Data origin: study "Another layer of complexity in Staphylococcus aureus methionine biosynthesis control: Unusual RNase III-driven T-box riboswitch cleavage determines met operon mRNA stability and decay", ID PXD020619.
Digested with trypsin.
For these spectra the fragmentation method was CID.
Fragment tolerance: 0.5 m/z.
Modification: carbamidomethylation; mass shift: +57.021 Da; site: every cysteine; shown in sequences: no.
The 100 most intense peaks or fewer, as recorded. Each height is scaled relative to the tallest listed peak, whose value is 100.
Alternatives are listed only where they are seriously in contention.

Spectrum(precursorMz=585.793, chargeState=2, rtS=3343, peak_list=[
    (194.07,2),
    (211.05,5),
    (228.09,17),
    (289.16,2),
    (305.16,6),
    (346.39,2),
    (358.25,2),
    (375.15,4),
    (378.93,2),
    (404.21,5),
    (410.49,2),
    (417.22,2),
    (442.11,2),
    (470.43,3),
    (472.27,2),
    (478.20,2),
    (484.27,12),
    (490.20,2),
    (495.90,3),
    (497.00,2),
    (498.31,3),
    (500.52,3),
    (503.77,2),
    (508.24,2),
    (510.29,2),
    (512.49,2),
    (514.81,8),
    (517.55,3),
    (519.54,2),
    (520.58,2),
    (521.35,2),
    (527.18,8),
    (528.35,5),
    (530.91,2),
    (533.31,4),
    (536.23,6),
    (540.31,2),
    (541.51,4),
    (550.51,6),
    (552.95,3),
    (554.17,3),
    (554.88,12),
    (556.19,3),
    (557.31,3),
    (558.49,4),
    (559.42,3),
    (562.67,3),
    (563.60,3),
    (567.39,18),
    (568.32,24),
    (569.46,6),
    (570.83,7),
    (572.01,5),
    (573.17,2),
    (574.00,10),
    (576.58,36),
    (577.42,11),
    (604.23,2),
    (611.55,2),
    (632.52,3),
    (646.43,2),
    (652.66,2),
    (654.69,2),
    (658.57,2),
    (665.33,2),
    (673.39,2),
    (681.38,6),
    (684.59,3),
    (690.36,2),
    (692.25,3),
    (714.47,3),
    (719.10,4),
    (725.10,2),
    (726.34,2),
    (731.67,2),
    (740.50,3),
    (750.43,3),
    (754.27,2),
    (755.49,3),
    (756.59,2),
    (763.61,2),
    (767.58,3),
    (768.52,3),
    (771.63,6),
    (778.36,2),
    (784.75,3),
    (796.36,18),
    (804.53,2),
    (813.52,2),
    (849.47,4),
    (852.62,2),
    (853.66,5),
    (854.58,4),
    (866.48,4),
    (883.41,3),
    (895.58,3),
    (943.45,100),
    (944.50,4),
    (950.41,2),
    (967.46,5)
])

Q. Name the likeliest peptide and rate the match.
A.
1. VQFDNYVTGK: 0.99

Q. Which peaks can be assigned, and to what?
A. y8 = 943.45, p-H2O 2+ = 576.58, y7 = 796.36, y5 = 567.39, b2 = 228.09, y6 = 681.38, y3 = 305.16, b8 = 967.46, b2-NH3 = 211.05, y4 = 404.21, b7 = 866.48, b3 = 375.15, y8 iso1 = 944.50, b5 = 604.23, b4 = 490.20, b3-NH3 = 358.25

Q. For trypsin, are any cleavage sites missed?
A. No missed sites.

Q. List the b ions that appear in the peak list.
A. b2, b3, b4, b5, b7 and b8.

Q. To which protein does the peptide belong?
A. Uncharacterized protein (NWMN_1314, A0A0H3K826), residues 49 to 58.